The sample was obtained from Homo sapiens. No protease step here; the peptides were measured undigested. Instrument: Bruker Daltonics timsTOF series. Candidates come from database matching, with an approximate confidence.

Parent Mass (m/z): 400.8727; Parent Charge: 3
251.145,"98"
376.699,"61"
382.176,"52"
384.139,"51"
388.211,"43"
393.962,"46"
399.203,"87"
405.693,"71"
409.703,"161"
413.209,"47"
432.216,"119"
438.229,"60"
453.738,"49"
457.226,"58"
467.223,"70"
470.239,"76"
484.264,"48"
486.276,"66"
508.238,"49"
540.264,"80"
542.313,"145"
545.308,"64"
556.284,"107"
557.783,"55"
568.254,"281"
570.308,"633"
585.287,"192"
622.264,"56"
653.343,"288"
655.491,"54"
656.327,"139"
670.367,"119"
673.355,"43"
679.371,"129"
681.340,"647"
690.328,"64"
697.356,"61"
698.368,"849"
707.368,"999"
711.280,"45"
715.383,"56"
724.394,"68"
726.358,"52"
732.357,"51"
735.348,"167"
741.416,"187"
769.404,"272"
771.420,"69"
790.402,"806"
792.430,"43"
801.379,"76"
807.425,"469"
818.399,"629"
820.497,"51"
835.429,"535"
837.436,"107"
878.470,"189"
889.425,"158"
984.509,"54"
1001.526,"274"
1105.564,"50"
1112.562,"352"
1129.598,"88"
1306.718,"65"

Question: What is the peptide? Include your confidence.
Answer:
#1 AQNRWLHIY | fairly high

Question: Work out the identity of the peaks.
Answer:
ion	m/z
y3+	432.216
y4+	545.308
y7+	1001.526
y8+	1129.598
b4+	470.239
b5+	656.327
b6+	769.404
b7++	453.738
y7-NH3+	984.509
y8-NH3+	1112.562
b6-NH3++	376.699
b7-NH3+	889.425
a6+	741.416